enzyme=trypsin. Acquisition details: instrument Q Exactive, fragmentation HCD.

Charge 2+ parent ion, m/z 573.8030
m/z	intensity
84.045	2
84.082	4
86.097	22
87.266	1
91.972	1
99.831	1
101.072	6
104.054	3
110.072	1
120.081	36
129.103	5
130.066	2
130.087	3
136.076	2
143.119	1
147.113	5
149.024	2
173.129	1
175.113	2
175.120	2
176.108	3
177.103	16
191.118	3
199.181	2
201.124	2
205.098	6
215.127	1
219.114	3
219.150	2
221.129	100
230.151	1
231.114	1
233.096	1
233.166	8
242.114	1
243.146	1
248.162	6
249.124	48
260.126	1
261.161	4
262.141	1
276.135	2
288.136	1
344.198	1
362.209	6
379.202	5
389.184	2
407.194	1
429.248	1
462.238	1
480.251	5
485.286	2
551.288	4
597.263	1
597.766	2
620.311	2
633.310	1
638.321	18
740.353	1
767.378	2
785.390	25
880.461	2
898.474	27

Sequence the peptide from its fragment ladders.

Neutral precursor mass: 1145.591 Da, from m/z 573.8030 at charge 2+.

Series: y; read from: C-terminus; start: water plus a proton (19.018):
y1 147.113: +128.095 = K
y2 248.162: +101.049 = T
y3 379.202: +131.040 = M
y4 480.251: +101.049 = T
y5 551.288: +71.037 = A
y6 638.321: +87.033 = S
y7 785.390: +147.069 = F
y8 898.474: +113.084 = L/I
From the end of the y ladder to the whole peptide (MH+): 248.12 = maybe F + T; order not shown

b series from the N-terminal end, starting value H+ (1.007):
b2 249.124: +248.117 = maybe F + T; order not shown
b3 362.209: +113.085 = L/I

Result: [248.117]LFSATMTK, incomplete where a mass is shown. I and L are not distinguished.

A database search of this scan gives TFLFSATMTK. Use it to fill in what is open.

The gap of 248.117 is TF, calculated 248.116.
Peptide mass: 1145.579 Da (calculated).

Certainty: 0.99
Explained peaks: 221.129 a2, 249.124 b2, 120.081 imm(F), 898.474 y8, 785.390 y7, 86.097 imm(L/I), 638.321 y6, 233.166 internal-FL-28, 362.209 b3, 248.162 y2, 379.202 y3, 480.251 y4, 147.113 y1, 129.103 y1-18, 261.161 internal-FL, 84.082 imm(K-17), 551.288 y5, 104.054 imm(M), 130.087 y1-17, 620.311 y6-18, 767.378 y7-18, 880.461 y8-18, 242.114 internal-SAT-18, 260.126 internal-SAT, 233.096 internal-TM, 344.198 b3-18, 462.238 y4-18, 231.114 b2-18, 230.151 y2-18, 407.194 internal-FSAT